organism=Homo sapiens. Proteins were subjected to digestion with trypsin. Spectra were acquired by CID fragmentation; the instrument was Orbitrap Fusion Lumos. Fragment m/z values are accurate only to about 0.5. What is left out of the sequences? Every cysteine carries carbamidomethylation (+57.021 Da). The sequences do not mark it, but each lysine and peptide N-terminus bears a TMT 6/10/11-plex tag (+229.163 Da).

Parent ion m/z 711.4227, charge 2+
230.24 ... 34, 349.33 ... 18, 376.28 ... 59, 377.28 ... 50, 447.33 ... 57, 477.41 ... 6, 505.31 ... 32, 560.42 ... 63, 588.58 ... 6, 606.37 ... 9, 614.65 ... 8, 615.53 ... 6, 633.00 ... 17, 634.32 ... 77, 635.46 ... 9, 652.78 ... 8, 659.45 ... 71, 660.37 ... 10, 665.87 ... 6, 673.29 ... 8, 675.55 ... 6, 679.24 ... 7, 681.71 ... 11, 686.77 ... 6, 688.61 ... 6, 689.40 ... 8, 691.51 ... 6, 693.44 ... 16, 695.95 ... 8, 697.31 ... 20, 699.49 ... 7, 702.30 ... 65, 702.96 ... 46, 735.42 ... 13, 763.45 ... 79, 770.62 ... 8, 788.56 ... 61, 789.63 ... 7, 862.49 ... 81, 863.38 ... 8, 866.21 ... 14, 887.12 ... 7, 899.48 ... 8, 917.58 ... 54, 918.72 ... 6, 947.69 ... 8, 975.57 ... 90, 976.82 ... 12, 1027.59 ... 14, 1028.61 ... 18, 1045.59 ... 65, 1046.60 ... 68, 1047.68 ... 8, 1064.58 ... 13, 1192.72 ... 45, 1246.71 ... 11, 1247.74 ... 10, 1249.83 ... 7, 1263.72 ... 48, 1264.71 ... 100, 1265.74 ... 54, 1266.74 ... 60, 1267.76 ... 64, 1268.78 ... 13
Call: FQEEVLAK, 0.99
Formula: C60[13C]8H110N12[15N]2O18 | Monoisotopic mass: 1420.8332 Da | Precursor mass error: -1.6 ppm | Share of listed intensity explained: 58% | Backbone bonds with an ion: 7 of 7 | From protein: Activating signal cointegrator 1 complex subunit 1 (ASCC1, Q8N9N2) | Neutral mass: 1420.831 Da | Residues the ladder does not order: none
Assigned peaks:
230.24 ... 34 <?>, 349.33 ... 18 <a1>, 376.28 ... 59 <y1>, 377.28 ... 50 <?>, 447.33 ... 57 <y2>, 477.41 ... 6 <a2>, 505.31 ... 32 <b2>, 560.42 ... 63 <y3>, 588.58 ... 6 <?>, 606.37 ... 9 <a3>, 614.65 ... 8 <?>, 615.53 ... 6 <?>, 633.00 ... 17 <?>, 634.32 ... 77 <b3>, 635.46 ... 9 <b3 13C>, 652.78 ... 8 <?>, 659.45 ... 71 <y4>, 660.37 ... 10 <y4 13C>, 665.87 ... 6 <?>, 673.29 ... 8 <?>, 675.55 ... 6 <?>, 679.24 ... 7 <?>, 681.71 ... 11 <?>, 686.77 ... 6 <?>, 688.61 ... 6 <?>, 689.40 ... 8 <?>, 691.51 ... 6 <?>, 693.44 ... 16 <?>, 695.95 ... 8 <?>, 697.31 ... 20 <?>, 699.49 ... 7 <?>, 702.30 ... 65 <p-18^2+>, 702.96 ... 46 <?>, 735.42 ... 13 <a4>, 763.45 ... 79 <b4>, 770.62 ... 8 <y5-18>, 788.56 ... 61 <y5>, 789.63 ... 7 <y5 13C>, 862.49 ... 81 <b5>, 863.38 ... 8 <b5 13C>, 866.21 ... 14 <?>, 887.12 ... 7 <?>, 899.48 ... 8 <y6-18>, 917.58 ... 54 <y6>, 918.72 ... 6 <y6 13C>, 947.69 ... 8 <?>, 975.57 ... 90 <b6>, 976.82 ... 12 <?>, 1027.59 ... 14 <y7-18>, 1028.61 ... 18 <b7-18 or y7-17>, 1045.59 ... 65 <y7>, 1046.60 ... 68 <b7>, 1047.68 ... 8 <b7 13C>, 1064.58 ... 13 <?>, 1192.72 ... 45 <?>, 1246.71 ... 11 <?>, 1247.74 ... 10 <?>, 1249.83 ... 7 <?>, 1263.72 ... 48 <?>, 1264.71 ... 100 <?>, 1265.74 ... 54 <?>, 1266.74 ... 60 <?>, 1267.76 ... 64 <?>, 1268.78 ... 13 <?>